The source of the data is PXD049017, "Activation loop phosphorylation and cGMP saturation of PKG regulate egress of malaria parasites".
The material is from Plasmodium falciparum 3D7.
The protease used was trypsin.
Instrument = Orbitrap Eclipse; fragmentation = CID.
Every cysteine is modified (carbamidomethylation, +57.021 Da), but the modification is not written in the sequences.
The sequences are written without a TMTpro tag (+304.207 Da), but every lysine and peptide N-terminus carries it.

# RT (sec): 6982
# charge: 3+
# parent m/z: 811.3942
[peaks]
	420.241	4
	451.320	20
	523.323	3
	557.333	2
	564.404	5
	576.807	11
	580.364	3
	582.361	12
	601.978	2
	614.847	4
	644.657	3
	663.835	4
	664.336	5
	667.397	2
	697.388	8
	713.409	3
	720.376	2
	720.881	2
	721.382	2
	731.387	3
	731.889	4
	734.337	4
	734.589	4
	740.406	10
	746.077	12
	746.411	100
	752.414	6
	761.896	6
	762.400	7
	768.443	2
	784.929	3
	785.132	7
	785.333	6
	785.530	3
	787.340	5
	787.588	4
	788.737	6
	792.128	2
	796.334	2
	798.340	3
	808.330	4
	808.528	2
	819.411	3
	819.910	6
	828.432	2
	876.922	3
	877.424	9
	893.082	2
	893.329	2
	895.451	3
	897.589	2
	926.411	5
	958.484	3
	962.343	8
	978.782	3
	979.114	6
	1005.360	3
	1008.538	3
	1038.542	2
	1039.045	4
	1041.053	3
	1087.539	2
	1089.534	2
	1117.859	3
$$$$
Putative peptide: DIIEIRS[Phospho]DLT[Phospho]DDMK
Reliability: firm
Modifications: phosphorylation on S7 and phosphorylation on T10; Elemental formula: C85[13C]14H170N20[15N]4O39P2S; Theoretical neutral mass: 2431.1604 Da; Matched intensity: 23%; Bonds covered: 6 of 13; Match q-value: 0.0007; Organism: Plasmodium falciparum; Observed mass: 2431.161 Da; Order not shown by the fragments: I2-D8, T10-D11
Labelled peaks: y1 at 451.320; y2 at 582.361; y3 at 697.388; b1 at 420.241; b8^2+ at 663.835; b9^2+ at 720.376; y5-98 at 895.451; y6-98 at 1008.538; b7-98^2+ at 557.333; b8-98^2+ at 614.847; b10-98^2+ at 761.896; b11-98^2+ at 819.411; b12-98^2+ at 876.922; b8^2+ isotope at 664.336; b9^2+ isotope at 720.881; b9^2+ 2nd isotope at 721.382; b10-98^2+ isotope at 762.400